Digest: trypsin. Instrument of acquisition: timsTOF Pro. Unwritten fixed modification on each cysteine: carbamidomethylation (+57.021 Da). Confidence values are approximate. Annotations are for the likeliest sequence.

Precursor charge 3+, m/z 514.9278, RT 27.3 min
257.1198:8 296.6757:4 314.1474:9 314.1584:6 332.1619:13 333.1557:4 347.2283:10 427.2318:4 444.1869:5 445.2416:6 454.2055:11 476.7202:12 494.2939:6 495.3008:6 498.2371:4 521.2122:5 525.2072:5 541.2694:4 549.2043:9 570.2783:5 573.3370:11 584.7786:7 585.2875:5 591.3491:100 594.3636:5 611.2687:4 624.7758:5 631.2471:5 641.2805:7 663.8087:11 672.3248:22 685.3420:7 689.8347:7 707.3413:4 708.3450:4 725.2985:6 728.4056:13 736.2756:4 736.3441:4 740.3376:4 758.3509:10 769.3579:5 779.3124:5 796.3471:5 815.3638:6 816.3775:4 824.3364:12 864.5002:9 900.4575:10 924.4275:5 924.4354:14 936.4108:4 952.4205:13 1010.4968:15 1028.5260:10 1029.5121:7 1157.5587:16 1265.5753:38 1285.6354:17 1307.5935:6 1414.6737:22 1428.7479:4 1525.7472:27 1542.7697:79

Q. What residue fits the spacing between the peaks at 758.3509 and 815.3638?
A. The gap comes to 57.0129. The residue that fits is glycine (G), residue mass 57.0215.

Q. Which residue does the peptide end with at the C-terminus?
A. K, lysine.

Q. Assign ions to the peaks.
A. 347.2283 -> y3+ | 494.2939 -> y4+ | 591.3491 -> y5+ | 728.4056 -> y6+ | 900.4575 -> y8+ | 1028.5260 -> y9+ | 1157.5587 -> y10+ | 672.3248 -> y11++ | 1414.6737 -> y12+ | 758.3509 -> b6+ | 815.3638 -> b7+ | 952.4205 -> b8+ | 476.7202 -> b8++ | 573.3370 -> y5-H2O+ | 1010.4968 -> y9-H2O+ | 570.2783 -> y10-H2O++ | 663.8087 -> y11-NH3++ | 498.2371 -> b4-NH3+ | 740.3376 -> b6-H2O+ | 1265.5753 -> b11-H2O+ | 689.8347 -> b12-H2O++ | 924.4275 -> a8+ | 1542.7697 -> parent+ | 314.1474 -> int PFS-H2O | 332.1619 -> int PFS | 444.1869 -> int WEQ | 445.2416 -> int PFSI

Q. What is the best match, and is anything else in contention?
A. KAWEQDGHPFSIK
Confidence: high, 99%

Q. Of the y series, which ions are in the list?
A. y3, y4, y5, y6, y8, y9, y10, y11 and y12.

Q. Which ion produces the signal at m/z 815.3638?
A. The annotation at m/z 815.3638 is b7+, which stands for the first 7 residues (KAWEQDG), charge 1+.

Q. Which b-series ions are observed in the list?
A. b6, b7 and b8.